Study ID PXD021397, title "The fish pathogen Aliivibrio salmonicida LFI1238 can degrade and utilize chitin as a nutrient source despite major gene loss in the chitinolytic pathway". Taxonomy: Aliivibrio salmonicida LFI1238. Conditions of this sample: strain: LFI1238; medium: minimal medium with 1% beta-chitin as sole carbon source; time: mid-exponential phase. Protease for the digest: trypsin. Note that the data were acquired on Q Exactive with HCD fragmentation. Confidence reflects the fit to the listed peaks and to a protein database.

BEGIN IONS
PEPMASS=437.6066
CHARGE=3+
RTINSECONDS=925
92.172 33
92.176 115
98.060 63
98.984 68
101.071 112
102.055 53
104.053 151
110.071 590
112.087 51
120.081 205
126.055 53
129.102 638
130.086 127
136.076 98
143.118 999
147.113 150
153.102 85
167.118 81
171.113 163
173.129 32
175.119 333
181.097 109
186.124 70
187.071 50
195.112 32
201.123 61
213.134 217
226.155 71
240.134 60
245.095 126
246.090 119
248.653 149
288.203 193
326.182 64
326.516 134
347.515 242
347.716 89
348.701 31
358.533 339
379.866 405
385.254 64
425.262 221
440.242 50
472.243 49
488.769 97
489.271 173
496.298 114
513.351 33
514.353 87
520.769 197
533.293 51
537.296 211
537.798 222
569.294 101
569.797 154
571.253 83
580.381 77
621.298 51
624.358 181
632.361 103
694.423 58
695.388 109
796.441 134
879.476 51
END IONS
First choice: KPIQLVVEEKK - 0.90
Mass error: +0.8 ppm | Cleavages seen: 5 of 10 | Protein: Der GTPase-activating protein YihI (yihI, B6EPL2) | Residues: 71-81 | Taxon: Aliivibrio salmonicida | Measured neutral mass: 1309.798 Da | Order taken from the database: K1-P2, I3-L5, E8-K10
Peaks accounted for: 147.113 [y1], 533.293 [y4], 632.361 [y5], 226.155 [b2], 580.381 [b5], 129.102 [y1-H2O], 130.086 [y1-NH3], 101.071 [imm(Q)], 102.055 [imm(E)]
Probably co-isolated: GIPPM(ox)TAGAAHIR, charge 3, m/z 436.57; its peaks: 171.113 [b2], 175.119 [y1], 288.203 [y2], 425.262 [y3], 496.298 [y4], 624.358 [y6], 796.441 [y8]